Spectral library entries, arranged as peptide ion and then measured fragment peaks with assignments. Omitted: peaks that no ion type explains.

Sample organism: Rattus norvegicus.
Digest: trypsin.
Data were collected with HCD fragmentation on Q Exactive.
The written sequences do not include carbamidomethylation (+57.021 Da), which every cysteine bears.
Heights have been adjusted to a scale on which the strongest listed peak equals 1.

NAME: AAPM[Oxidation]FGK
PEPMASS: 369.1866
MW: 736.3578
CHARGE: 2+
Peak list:
[143.081, 0.57] "b2"
[147.113, 0.39] "y1"
[186.124, 0.10] "y2-H2O"
[204.134, 0.27] "y2"
[266.151, 0.18] "y5-CH4SO^2"
[298.149, 0.42] "y5^2"
[351.203, 0.61] "y3"
[434.239, 0.22] "y4-CH4SO"
[498.238, 0.24] "y4"
[531.294, 0.79] "y5-CH4SO"
[595.292, 1.00] "y5"
Posterior probability: 0.99

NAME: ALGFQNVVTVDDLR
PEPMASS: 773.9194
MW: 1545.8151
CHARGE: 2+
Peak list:
[157.134, 0.26] "a2"
[175.119, 0.18] "y1"
[177.102, 0.18] "int(GF-CO)"
[185.128, 0.25] "b2"
[201.123, 0.06] "int(VT)"
[205.097, 0.10] "int(GF)"
[242.150, 0.30] "b3"
[243.109, 0.07] "int(QN)"
[276.135, 0.10] "int(FQ)"
[288.203, 0.65] "y2"
[333.155, 0.08] "int(GFQ)"
[403.228, 0.13] "y3"
[518.257, 0.16] "y4"
[614.296, 0.10] "b6-NH3"
[617.320, 0.15] "y5"
[713.361, 0.06] "b7-NH3"
[718.372, 0.58] "y6"
[730.382, 0.06] "b7"
[817.440, 1.00] "y7"
[916.507, 0.28] "y8"
[1030.551, 0.53] "y9"
[1141.586, 0.14] "y10-NH3"
[1158.606, 0.24] "y10"
[1362.694, 0.15] "y12"
Posterior probability: 0.90